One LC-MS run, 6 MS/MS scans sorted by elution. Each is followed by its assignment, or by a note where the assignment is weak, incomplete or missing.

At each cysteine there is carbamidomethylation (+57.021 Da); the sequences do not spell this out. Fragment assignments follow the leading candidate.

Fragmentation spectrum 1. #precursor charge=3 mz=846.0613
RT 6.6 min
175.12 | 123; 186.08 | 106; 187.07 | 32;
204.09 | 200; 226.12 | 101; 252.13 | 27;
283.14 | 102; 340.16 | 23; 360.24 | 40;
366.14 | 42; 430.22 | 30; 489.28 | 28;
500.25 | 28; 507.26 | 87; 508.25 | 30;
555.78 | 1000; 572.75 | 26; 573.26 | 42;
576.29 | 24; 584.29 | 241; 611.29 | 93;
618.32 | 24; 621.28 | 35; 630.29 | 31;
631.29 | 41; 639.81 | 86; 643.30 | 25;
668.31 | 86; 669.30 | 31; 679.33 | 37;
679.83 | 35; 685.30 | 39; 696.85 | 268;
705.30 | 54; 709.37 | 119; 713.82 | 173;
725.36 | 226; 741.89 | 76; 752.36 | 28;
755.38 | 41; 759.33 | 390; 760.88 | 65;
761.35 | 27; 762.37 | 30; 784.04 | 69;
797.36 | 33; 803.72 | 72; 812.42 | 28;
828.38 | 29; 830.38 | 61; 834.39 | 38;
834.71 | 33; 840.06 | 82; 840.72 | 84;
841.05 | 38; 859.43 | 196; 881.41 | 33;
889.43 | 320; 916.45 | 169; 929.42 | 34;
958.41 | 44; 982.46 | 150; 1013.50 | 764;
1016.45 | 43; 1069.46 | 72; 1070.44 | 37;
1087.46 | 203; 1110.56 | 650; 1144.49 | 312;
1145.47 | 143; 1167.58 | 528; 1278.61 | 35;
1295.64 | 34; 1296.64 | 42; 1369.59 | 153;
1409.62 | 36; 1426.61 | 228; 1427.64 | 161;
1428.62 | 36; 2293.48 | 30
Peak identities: nothing assigned
ID: unknown

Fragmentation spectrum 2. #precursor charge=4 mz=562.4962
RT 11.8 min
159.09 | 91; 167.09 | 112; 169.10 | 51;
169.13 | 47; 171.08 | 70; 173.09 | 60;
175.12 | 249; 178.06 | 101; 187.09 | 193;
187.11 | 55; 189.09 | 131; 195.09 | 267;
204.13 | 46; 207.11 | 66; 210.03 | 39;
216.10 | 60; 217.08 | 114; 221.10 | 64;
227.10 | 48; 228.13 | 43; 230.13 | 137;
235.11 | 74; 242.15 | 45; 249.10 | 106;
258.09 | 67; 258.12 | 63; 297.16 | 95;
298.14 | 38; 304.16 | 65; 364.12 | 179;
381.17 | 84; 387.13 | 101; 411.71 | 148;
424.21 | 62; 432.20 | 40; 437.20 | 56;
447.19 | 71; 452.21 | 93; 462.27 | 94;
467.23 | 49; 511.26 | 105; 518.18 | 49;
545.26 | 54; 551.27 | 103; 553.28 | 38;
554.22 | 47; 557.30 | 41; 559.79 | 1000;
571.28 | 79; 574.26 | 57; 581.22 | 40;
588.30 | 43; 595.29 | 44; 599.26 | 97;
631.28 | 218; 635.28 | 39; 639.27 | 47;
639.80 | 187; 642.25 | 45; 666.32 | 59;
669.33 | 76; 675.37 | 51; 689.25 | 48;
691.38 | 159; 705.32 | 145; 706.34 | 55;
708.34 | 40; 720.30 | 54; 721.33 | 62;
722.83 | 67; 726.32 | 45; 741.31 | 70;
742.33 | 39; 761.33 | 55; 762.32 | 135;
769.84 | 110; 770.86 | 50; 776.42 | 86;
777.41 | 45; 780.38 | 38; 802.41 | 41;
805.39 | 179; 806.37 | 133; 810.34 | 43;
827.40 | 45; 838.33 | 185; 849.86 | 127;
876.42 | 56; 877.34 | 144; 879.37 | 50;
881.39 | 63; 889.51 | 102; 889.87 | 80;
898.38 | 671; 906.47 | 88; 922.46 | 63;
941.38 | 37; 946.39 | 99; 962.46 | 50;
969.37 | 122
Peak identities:
| m/z | ion |
|---|---|
| 175.12 | y1 |
| 588.30 | y4 |
| 411.71 | y6++ |
| 511.26 | y8++ |
| 559.79 | y9++ |
| 639.80 | y10++ |
| 705.32 | y11++ |
| 769.84 | y12++ |
| 849.86 | y13++ |
| 898.38 | y14++ |
| 599.26 | y14+++ |
| 258.12 | b2 |
| 452.21 | b4 |
| 838.33 | b7 |
| 969.37 | b8 |
| 571.28 | y4-NH3 |
| 708.34 | y5-NH3 |
| 805.39 | y6-NH3 |
| 551.27 | y9-NH3++ |
| 631.28 | y10-NH3++ |
| 761.33 | y12-NH3++ |
| 889.87 | y14-NH3++ |
| 230.13 | a2 |
| 810.34 | a7 |
| 941.38 | a8 |
| 167.09 | int GH-CO |
| 169.10 | int PA |
| 195.09 | int GH |
| 258.09 | int PC |
| 297.16 | int PAQ |
| 381.17 | int WGH |
| 387.13 | int PCE |
| 159.09 | imm. W |
ID: AWGHPCEMCPAQPHPCRR (99%)

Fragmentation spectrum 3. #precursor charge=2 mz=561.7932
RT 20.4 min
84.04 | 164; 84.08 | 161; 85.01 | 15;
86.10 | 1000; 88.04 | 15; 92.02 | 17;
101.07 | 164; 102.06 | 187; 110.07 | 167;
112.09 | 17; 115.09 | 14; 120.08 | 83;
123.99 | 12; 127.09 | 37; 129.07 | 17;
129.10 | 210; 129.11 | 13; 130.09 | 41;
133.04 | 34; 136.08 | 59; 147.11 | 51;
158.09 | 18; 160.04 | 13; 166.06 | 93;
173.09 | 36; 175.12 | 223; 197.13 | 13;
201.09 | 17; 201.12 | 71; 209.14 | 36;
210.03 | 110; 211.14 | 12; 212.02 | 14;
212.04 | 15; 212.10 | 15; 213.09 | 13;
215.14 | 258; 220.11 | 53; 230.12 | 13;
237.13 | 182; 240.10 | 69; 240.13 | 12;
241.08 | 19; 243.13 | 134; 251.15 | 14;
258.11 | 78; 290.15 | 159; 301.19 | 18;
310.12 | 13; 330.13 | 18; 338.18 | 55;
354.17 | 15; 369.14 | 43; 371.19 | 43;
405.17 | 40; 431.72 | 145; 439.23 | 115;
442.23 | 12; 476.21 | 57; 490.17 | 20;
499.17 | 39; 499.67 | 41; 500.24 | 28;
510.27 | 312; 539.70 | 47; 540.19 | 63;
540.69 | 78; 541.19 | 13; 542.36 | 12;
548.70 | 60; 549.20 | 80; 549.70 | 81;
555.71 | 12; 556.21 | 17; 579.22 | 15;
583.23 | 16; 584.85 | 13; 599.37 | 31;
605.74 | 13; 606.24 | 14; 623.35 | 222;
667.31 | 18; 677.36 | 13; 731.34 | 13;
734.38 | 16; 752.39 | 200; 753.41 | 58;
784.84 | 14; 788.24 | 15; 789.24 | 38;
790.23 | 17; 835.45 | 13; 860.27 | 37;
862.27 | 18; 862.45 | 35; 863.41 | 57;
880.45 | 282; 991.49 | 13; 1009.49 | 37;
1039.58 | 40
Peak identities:
| m/z | ion |
|---|---|
| 175.12 | y1 |
| 338.18 | y2 |
| 439.23 | y3 |
| 510.27 | y4 |
| 623.35 | y5 |
| 752.39 | y6 |
| 880.45 | y7 |
| 1009.49 | y8 |
| 243.13 | b2 |
| 371.19 | b3 |
| 500.24 | b4 |
| 158.09 | y1-NH3 |
| 734.38 | y6-H2O |
| 862.45 | y7-H2O |
| 431.72 | y7-H2O++ |
| 991.49 | y8-H2O |
| 354.17 | b3-NH3 |
| 215.14 | a2 |
| 173.09 | int AT |
| 230.12 | int EQ-CO |
| 240.10 | int EQ-H2O |
| 258.11 | int EQ |
| 442.23 | int QEIA |
| 84.04 | imm. E-H2O |
| 86.10 | imm. L/I |
| 101.07 | imm. Q |
| 102.06 | imm. E |
| 112.09 | imm. R-NH3 |
| 129.11 | imm. R |
| 136.08 | imm. Y |
ID: LEQEIATYR (99%)

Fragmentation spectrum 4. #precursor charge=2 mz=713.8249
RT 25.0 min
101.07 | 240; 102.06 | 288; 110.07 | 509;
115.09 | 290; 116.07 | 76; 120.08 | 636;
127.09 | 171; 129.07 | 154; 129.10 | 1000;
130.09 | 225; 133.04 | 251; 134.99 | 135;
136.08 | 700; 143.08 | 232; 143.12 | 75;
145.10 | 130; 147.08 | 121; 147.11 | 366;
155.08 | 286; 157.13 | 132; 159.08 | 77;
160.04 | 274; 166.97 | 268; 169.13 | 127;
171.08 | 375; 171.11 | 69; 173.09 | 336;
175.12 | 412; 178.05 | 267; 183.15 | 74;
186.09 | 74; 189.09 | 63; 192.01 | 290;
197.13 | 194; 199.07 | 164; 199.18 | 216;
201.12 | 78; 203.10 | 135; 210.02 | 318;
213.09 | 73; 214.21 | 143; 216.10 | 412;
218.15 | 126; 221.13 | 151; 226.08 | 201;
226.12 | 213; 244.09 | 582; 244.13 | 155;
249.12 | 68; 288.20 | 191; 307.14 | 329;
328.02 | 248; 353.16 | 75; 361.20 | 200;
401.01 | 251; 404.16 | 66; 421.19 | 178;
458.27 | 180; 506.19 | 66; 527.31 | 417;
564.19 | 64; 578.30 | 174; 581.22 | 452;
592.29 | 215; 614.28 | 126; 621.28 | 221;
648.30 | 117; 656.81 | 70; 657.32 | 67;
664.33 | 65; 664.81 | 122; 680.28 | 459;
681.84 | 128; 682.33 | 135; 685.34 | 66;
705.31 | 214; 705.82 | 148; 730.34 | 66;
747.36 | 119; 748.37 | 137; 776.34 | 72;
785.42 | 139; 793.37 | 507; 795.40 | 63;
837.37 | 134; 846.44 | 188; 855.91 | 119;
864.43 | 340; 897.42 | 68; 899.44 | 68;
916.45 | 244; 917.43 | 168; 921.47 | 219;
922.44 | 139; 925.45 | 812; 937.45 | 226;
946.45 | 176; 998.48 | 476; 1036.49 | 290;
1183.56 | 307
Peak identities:
| m/z | ion |
|---|---|
| 147.11 | y1 |
| 307.14 | y2 |
| 421.19 | y3 |
| 581.22 | y4 |
| 680.28 | y5 |
| 793.37 | y6 |
| 921.47 | y7 |
| 1036.49 | y8 |
| 1183.56 | y9 |
| 592.29 | y9++ |
| 656.81 | y10++ |
| 244.09 | b2 |
| 506.19 | b4 |
| 747.36 | b6 |
| 846.44 | b7 |
| 129.10 | y1-H2O |
| 130.09 | y1-NH3 |
| 404.16 | y3-NH3 |
| 564.19 | y4-NH3 |
| 776.34 | y6-NH3 |
| 226.08 | b2-H2O |
| 730.34 | b6-NH3 |
| 216.10 | a2 |
| 705.31 | p-NH3++ |
| 102.06 | imm. E |
| 120.08 | imm. F |
| 133.04 | imm. C(cam) |
ID: NEFDKLVCNCK (99%)

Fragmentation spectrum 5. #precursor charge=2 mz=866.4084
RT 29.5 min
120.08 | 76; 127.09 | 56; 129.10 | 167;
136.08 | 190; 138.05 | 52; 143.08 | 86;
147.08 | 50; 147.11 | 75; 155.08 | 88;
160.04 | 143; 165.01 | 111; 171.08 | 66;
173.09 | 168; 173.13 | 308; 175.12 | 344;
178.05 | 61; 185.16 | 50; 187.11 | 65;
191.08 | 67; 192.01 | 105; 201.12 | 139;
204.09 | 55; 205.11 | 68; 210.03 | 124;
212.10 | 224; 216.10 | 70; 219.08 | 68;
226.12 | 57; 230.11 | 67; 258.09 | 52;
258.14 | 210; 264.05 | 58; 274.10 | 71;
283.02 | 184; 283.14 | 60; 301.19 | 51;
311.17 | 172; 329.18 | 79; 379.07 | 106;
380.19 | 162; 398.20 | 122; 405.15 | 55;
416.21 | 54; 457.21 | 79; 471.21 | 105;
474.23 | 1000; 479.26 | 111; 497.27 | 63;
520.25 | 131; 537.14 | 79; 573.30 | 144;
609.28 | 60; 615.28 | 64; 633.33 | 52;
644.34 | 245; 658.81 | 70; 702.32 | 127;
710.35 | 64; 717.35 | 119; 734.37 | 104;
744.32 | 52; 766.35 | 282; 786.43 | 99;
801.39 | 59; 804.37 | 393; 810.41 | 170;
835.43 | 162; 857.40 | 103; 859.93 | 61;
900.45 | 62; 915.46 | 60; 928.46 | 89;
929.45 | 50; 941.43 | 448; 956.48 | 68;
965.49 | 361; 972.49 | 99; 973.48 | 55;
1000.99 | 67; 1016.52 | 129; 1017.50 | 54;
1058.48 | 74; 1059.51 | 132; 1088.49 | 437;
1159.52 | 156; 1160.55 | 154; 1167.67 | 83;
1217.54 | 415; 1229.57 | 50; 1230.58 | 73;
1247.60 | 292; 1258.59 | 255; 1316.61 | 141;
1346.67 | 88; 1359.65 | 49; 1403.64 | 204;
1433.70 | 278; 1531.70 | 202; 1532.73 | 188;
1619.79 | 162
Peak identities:
| m/z | ion |
|---|---|
| 175.12 | y1 |
| 474.23 | y4 |
| 573.30 | y5 |
| 804.37 | y7 |
| 941.43 | y8 |
| 471.21 | y8++ |
| 1217.54 | y10 |
| 609.28 | y10++ |
| 1316.61 | y11 |
| 658.81 | y11++ |
| 1403.64 | y12 |
| 702.32 | y12++ |
| 1531.70 | y14 |
| 766.35 | y14++ |
| 201.12 | b2 |
| 258.14 | b3 |
| 329.18 | b4 |
| 416.21 | b5 |
| 644.34 | b7 |
| 928.46 | b9 |
| 1088.49 | b10 |
| 1159.52 | b11 |
| 1258.59 | b12 |
| 457.21 | y4-NH3 |
| 311.17 | b4-H2O |
| 398.20 | b5-H2O |
| 497.27 | b6-H2O |
| 173.13 | a2 |
| 301.19 | a4 |
| 900.45 | a9 |
| 857.40 | p-H2O++ |
| 187.11 | int SV |
| 216.10 | int GAS |
| 120.08 | imm. F |
ID: SIGASVEFHCAVPSDR (99%)

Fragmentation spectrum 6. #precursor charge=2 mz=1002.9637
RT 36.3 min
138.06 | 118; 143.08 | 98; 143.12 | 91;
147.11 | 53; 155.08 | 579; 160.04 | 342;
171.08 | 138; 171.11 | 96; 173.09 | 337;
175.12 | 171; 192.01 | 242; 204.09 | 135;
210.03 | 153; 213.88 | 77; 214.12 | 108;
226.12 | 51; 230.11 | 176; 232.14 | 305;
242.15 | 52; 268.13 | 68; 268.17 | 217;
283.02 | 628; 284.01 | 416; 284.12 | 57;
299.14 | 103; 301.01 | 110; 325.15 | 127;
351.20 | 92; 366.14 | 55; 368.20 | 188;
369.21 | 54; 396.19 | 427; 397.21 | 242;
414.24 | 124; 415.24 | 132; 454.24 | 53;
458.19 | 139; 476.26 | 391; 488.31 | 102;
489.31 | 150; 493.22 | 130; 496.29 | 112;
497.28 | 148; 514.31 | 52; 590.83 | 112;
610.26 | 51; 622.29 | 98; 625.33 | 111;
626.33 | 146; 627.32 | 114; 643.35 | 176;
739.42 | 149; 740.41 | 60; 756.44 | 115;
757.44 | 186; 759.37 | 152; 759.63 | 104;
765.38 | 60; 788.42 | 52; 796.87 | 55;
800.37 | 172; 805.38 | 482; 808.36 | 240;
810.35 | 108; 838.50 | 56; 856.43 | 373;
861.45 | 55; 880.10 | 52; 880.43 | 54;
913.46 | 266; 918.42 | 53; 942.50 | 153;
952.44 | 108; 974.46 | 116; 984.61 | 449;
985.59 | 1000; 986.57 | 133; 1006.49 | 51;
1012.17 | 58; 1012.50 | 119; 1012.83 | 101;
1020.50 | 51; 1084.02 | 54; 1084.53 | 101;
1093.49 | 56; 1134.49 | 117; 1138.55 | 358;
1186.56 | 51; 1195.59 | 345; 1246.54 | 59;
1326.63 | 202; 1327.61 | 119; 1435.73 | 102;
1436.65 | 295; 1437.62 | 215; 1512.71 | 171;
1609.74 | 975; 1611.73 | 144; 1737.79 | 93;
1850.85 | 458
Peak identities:
| m/z | ion |
|---|---|
| 175.12 | y1 |
| 476.26 | y4 |
| 759.37 | y7 |
| 856.43 | y8 |
| 913.46 | y9 |
| 1138.55 | y11 |
| 1195.59 | y12 |
| 1326.63 | y13 |
| 1512.71 | y15 |
| 1609.74 | y16 |
| 805.38 | y16++ |
| 1737.79 | y18 |
| 1850.85 | y19 |
| 974.46 | y20++ |
| 155.08 | b2 |
| 268.13 | b3 |
| 325.15 | b4 |
| 396.19 | b5 |
| 810.35 | b9 |
| 1246.54 | b14 |
| 796.87 | y16-NH3++ |
| 368.20 | a5 |
| 226.12 | int GAP |
| 284.12 | int PGE |
ID: GPP[+15.9949]GAPGEMGPQGPPGEPGFR (95%)

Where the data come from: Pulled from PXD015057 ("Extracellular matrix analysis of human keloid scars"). The specimen is from Homo sapiens. Conditions of this sample: material: dermis (de-epithelialized skin); extract: 0.5 M sodium chloride (loosely bound ECM fraction). The enzyme used for digestion was trypsin. The experiment used Q Exactive as its mass spectrometer.